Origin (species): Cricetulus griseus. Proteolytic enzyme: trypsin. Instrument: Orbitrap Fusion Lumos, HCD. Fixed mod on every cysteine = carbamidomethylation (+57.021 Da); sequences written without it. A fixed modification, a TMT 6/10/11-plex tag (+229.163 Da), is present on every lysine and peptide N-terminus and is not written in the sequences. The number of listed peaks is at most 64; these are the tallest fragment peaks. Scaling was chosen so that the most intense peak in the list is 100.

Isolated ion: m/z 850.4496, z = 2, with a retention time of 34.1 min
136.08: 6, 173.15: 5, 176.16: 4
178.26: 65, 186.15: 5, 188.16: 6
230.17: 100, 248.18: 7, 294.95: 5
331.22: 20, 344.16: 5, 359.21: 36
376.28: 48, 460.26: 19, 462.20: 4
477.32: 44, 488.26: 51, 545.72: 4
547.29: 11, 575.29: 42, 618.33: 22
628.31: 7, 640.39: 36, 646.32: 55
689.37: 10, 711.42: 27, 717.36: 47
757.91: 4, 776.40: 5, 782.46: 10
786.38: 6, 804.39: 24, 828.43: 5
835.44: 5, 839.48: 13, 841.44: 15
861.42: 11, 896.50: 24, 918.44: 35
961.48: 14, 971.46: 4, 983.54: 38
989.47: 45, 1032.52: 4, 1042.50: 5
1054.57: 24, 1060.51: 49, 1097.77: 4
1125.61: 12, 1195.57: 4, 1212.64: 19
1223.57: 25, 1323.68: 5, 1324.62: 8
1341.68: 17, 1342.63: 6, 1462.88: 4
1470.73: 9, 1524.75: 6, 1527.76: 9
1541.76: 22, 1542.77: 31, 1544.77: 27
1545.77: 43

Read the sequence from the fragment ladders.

Precursor record: m/z 850.4496 | charge 2+ | neutral mass 1698.885 Da.

We read the y series from the C-terminus, starting from water plus a proton (19.018):
y1 376.28: +357.26 = K(+229.16)
y2 477.32: +101.04 = T
y3 640.39: +163.07 = Y
y4 711.42: +71.03 = A
y5 782.46: +71.04 = A
y6 839.48: +57.02 = G
y7 896.50: +57.02 = G
y8 983.54: +87.04 = S
y9 1054.57: +71.03 = A
y10 1125.61: +71.04 = A
y11 1212.64: +87.03 = S
y12 1341.68: +129.04 = E
Intact peptide (MH+) less the final y ion: 358.21 = E with the terminal +229.16

b ions, from the N-terminus, starting at a proton (1.007):
b1 359.21: +358.20 = E with the terminal +229.16
b2 488.26: +129.05 = E
b3 575.29: +87.03 = S
b4 646.32: +71.03 = A
b5 717.36: +71.04 = A
b6 804.39: +87.03 = S
b7 861.42: +57.03 = G
b8 918.44: +57.02 = G
b9 989.47: +71.03 = A
b10 1060.51: +71.04 = A
b11 1223.57: +163.06 = Y
b12 1324.62: +101.05 = T
What remains between the final b ion and the whole peptide (MH+, less water)? 357.26 = K(+229.16)

EESAASGGAAYTK, calculated mass 1698.883 Da, is the peptide that was matched.

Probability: 99%
Annotation: 136.08 Imm-Y; 230.17 intact tag; 331.22 a1; 359.21 b1; 376.28 y1; 460.26 a2; 477.32 y2; 488.26 b2; 547.29 a3; 575.29 b3; 618.33 a4; 628.31 b4-H2O; 640.39 y3; 646.32 b4; 689.37 a5; 711.42 y4; 717.36 b5; 776.40 a6; 782.46 y5; 786.38 b6-H2O; 804.39 b6; 839.48 y6; 841.44 precursor-H2O²⁺; 861.42 b7; 896.50 y7; 918.44 b8; 961.48 a9; 971.46 b9-H2O; 983.54 y8; 989.47 b9; 1032.52 a10; 1042.50 b10-H2O; 1054.57 y9; 1060.51 b10; 1125.61 y10; 1195.57 a11; 1212.64 y11; 1223.57 b11; 1323.68 y12-H2O; 1324.62 b12; 1341.68 y12